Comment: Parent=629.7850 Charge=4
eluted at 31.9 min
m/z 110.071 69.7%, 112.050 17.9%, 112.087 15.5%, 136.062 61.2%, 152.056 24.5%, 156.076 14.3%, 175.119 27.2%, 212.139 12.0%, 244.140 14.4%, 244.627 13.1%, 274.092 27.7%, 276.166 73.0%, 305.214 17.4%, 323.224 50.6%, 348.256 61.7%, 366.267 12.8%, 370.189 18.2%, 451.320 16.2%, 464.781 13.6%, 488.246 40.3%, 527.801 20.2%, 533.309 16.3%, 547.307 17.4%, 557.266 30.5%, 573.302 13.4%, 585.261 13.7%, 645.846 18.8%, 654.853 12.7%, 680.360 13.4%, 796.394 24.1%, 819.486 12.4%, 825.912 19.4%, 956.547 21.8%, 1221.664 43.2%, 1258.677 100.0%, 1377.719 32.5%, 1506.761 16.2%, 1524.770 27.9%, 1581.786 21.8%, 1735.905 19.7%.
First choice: (+304.21)-LSQSVHHGASSEGS(+79.97)LS(+79.97)PDTR
How sure: moderate
Not ruled out: (+304.21)-LSQSVHHGASS(+79.97)EGSLS(+79.97)PDTR (very low); (+304.21)-LSQSVHHGAS(+79.97)SEGSLS(+79.97)PDTR (very low)
From protein: Wiskott-Aldrich syndrome protein family member (Wasf3, M0R7F3) | Residues: 220-239 | Protein's organism: Rattus norvegicus
Peak labels (top candidate): 175.119: y1; 276.166: y2; 488.246: y4; 244.627: y4^2; 819.486: b5; 956.547: b6; 547.307: b7^2; 1221.664: b9; 654.853: b10^2; 1524.770: b12; 1581.786: b13; 557.266: y5-98; 645.846: b10-18^2; 1377.719: b11-18; 1506.761: b12-18; 825.912: b14-98^2; 110.071: imm. H; 112.087: imm. R-17; 305.214: intact tag

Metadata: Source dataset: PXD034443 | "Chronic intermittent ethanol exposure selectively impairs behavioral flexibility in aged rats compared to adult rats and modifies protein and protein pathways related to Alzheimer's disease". The analysed material came from Rattus norvegicus. The peptides result from digestion with trypsin. The measurements were made on Q Exactive HF.